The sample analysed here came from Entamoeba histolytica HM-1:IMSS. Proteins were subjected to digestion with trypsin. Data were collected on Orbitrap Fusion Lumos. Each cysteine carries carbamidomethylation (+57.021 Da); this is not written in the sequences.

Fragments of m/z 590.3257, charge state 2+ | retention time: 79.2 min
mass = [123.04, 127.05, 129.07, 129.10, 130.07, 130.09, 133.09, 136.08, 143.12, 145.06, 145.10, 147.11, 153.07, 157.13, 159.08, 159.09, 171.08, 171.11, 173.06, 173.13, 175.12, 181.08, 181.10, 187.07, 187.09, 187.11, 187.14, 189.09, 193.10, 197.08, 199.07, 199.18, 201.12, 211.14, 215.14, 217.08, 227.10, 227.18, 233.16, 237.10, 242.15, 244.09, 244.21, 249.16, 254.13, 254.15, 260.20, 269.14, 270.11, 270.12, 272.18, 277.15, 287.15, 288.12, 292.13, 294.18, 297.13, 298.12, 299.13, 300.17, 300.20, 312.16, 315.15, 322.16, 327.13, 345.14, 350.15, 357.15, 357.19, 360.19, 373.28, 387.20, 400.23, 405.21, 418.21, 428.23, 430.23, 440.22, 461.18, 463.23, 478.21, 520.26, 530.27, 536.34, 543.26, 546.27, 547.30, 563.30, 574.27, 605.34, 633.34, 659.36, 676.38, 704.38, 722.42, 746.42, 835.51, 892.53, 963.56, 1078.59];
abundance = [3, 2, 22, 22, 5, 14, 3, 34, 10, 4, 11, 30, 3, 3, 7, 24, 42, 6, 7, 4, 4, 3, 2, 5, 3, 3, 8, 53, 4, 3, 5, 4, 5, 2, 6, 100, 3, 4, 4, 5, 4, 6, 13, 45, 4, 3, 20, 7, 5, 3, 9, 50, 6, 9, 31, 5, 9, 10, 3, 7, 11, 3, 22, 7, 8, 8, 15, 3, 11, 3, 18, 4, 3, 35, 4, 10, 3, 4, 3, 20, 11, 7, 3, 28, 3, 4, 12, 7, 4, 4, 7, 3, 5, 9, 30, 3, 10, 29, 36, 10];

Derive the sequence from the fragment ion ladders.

The precursor, m/z 590.3257 with charge state 2+, has neutral mass 1178.637 Da.

y ladder (C-terminus first), start = water + proton (19.018):
y1 147.11: +128.09 = K
y2 260.20: +113.09 = L/I
y3 373.28: +113.08 = L/I
y4 536.34: +163.06 = Y
y5 722.42: +186.08 = W
y6 835.51: +113.09 = L/I
y7 892.53: +57.02 = G
y8 963.56: +71.03 = A
y9 1078.59: +115.03 = D
From: last y ion; to: whole peptide (MH+); difference: 101.05 = T

The b series goes from the N-terminus, and its starting value is a proton (1.007):
b2 217.08: +216.07 = tentatively D + T, or E + S, order unknown
b3 288.12: +71.04 = A
b4 345.14: +57.02 = G

The peptide comes out as TDAGLWYLLK, calculated mass 1178.634 Da. The ladders do not distinguish L from I.

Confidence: firm
Peak identities: 217.08 b2; 189.09 a2; 277.15 int YL; 249.16 int YL-CO; 963.56 y8; 136.08 imm. Y; 147.11 y1; 722.42 y5; 892.53 y7; 536.34 y4; 159.09 imm. W; 129.10 y1-H2O; 129.07 int AG; 260.20 y2; 463.23 int LWY; 373.28 y3; 350.15 int WY; 130.09 y1-NH3; 357.19 int GLW; 1078.59 y9; 835.51 y6; 428.23 int AGLW; 143.12 int GL-CO; 272.18 int LW-CO; 288.12 b3; 345.14 b4; 327.13 b4-H2O; 300.17 int LW; 322.16 int WY-CO; 520.26 int GLWY; 159.08 int DA-CO; 171.11 int GL; 244.09 int DAG; 187.07 int DA; 270.11 b3-H2O; 199.07 b2-H2O; 227.18 int LL; 199.18 int LL-CO; 440.22 b5-H2O; 242.15 int AGL